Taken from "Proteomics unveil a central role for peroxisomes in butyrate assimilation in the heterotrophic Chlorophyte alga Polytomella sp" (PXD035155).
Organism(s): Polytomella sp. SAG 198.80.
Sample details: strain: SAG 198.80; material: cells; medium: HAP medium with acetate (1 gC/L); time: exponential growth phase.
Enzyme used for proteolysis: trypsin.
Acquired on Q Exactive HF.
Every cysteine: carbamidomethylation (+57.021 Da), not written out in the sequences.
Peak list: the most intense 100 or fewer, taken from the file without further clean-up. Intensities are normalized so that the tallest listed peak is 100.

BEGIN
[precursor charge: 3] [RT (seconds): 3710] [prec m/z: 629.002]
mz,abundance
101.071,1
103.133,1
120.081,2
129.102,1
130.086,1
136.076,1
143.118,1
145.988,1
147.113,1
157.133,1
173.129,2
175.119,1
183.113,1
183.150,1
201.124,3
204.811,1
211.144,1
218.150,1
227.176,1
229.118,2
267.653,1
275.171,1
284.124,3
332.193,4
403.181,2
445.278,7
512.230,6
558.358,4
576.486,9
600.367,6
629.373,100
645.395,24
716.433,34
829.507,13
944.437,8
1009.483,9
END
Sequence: VTSDPADIDAALASILGGAK, probability 0.99
Modified residues: none
Monoisotopic mass: 1883.9840 Da
Share of listed intensity explained: 41%
Cleavages seen: 11 of 19
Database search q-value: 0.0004
Order not shown by the fragments: V1-T2, S3-D4, P5-A11
Marked peaks: y8 (716.43) | y7 (645.40) | y9 (829.51) | y5 (445.28) | y6 (558.36) | y4 (332.19) | b2 (201.12) | int DPA (284.12) | int DI (229.12) | b4 (403.18) | a2 (173.13) | y1-H2O (129.10) | y3 (275.17) | y2 (218.15) | int IL (227.18) | y1 (147.11) | b2-H2O (183.11) | y1-NH3 (130.09)